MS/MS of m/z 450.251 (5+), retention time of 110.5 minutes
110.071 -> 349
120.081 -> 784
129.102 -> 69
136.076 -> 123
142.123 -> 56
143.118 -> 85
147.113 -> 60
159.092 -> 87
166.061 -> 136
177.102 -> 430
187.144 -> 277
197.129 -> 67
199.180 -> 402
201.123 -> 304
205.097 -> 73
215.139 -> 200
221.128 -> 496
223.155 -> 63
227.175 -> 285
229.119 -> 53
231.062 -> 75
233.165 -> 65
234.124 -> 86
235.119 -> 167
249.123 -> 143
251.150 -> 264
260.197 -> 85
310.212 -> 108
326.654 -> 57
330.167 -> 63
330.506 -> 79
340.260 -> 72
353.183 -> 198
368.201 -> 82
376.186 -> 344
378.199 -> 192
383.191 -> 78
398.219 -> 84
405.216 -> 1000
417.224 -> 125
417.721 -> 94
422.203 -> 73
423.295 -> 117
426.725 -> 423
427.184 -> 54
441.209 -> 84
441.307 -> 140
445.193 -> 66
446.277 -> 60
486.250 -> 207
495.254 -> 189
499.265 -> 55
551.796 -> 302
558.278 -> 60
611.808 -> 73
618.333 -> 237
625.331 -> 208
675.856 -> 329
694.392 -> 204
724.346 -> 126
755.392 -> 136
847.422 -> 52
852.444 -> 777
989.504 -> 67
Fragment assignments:
110.071 imm H
120.081 imm F
129.102 y1-H2O
147.113 y1
187.144 int. LT-CO
197.129 int. LT-H2O
199.180 a2
201.123 int. LD-CO
215.139 int. LT
221.128 int. TF-CO
223.155 int. LH-CO
227.175 b2
229.119 int. LD
231.062 int. DD
235.119 int. HP
249.123 int. TF
251.150 int. LH
330.167 int. TLD
330.506 y9^3
340.260 b3
368.201 y10^3
378.199 y7^2
398.219 int. FLH
417.224 y11^3
417.721 y8-H2O^2
423.295 b4-H2O
426.725 y8^2
441.307 b4
445.193 int. TLDD
486.250 y9-H2O^2
495.254 y9^2
499.265 int. TFLH
551.796 y10^2
618.333 y6
625.331 y11^2
675.856 y12^2
755.392 y7
847.422 y15^2
852.444 y8
989.504 y9
Best candidate: IILTLDDITFLHPHGGNSRK
Assignment confidence: confident
Calculated mass: 2246.2172 Da | Share of listed intensity explained: 69% | Source protein: Retinal guanylyl cyclase 1 (GUCY2D, P55203) | Residues the ladder does not order: D6-I8, G15-R19

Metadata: Species: Bos taurus. Experimental condition: material: rod outer segment membranes. Enzyme used for proteolysis: trypsin. Mass spectrometer: Orbitrap Exploris 480. Fragmentation method: HCD.